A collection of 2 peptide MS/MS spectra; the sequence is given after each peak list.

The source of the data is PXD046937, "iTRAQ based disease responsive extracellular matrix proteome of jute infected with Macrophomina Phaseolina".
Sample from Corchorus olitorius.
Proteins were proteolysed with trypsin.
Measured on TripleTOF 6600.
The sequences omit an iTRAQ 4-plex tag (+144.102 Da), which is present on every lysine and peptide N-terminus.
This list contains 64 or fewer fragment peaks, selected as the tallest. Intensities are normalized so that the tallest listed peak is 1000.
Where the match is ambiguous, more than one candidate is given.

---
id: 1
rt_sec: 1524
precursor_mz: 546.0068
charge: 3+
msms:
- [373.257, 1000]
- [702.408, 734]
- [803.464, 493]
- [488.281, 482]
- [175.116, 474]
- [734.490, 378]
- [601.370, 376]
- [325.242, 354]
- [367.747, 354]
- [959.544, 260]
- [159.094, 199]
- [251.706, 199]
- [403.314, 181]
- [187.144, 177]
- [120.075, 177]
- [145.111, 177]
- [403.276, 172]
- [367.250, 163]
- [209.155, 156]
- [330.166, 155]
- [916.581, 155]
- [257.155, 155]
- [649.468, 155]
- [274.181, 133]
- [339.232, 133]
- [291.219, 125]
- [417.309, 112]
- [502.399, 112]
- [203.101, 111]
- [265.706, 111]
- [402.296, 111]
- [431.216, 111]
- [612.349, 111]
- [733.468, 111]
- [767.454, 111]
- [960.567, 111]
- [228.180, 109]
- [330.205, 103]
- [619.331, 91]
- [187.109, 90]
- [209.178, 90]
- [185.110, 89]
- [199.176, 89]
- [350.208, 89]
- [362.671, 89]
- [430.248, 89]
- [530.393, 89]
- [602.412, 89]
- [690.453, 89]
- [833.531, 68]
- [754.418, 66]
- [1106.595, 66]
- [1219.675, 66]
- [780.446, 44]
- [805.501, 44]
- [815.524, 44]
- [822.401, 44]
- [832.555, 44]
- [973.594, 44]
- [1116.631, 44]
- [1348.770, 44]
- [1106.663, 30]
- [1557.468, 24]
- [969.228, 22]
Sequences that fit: {"KLFGVTTLDVVR": "99%"}
Theoretical neutral mass: 1634.9963 Da
Bond coverage: 11 of 11
Residues whose order the peaks leave open: none
Identified fragments: 373.257 is y3, 702.408 is y6, 803.464 is y7, 488.281 is y4, 175.116 is y1, 734.490 is b4, 601.370 is y5, 367.747 is b4 2+, 959.544 is y9, 145.111 is tag ion, 209.155 is b1 2+, 330.166 is TLD internal, 916.581 is b6-H2O, 257.155 is y2-NH3, 649.468 is a3, 274.181 is y2, 339.232 is b3 2+, 417.309 is b1, 502.399 is a2, 203.101 is TT internal, 265.706 is b2 2+, 431.216 is TTLD internal, 530.393 is b2, 833.531 is b5, 1106.595 is y10, 1219.675 is y11, 815.524 is b5-H2O

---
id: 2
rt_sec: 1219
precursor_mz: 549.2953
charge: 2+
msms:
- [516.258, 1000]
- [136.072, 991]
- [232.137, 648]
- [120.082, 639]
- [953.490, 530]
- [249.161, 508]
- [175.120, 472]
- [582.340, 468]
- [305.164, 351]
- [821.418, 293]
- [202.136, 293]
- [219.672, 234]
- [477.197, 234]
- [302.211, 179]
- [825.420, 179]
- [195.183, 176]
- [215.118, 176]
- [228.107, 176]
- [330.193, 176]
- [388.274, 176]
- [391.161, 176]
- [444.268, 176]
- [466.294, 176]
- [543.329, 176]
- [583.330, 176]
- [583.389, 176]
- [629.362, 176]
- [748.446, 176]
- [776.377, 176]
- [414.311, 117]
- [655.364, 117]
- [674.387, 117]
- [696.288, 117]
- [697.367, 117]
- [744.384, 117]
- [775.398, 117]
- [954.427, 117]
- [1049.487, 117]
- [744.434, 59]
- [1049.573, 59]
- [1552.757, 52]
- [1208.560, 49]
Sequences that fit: {"GAGADIFFR": "95%"}
Theoretical neutral mass: 1096.5787 Da
Bond coverage: 8 of 8
Protein: Photosystem II PsbP, oxygen evolving complex (COLO4_05523, A0A1R3KQR6)
Species: Corchorus olitorius
Residues whose order the peaks leave open: none
Identified fragments: 516.258 is b5, 120.082 is imm F, 175.120 is y1, 582.340 is y4, 305.164 is y2-NH3, 202.136 is b1, 825.420 is y7, 330.193 is b3, 629.362 is b6, 776.377 is b7, 697.367 is y5